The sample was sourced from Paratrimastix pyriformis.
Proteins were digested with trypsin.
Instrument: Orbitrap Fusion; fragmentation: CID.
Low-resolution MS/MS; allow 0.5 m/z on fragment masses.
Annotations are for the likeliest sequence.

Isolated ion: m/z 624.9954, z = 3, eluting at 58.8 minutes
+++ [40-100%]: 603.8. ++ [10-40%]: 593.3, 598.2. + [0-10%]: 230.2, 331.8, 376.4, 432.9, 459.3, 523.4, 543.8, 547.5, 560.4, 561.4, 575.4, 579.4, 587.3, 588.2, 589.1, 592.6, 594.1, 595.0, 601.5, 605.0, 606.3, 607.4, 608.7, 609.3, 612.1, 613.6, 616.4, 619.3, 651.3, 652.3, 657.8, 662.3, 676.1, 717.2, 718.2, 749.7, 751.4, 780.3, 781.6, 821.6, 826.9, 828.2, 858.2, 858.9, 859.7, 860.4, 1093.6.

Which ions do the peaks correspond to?
* 376.4 = y1
* 523.4 = y2
* 547.5 = b7^2+
* 612.1 = b8^2+
* 676.1 = b9^2+
* 598.2 = y8-NH3^2+
* 619.3 = parent-H2O^3+

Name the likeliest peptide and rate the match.
[TMT6plex]-RFEAMTQEQM[Oxidation]K[TMT6plex], 99%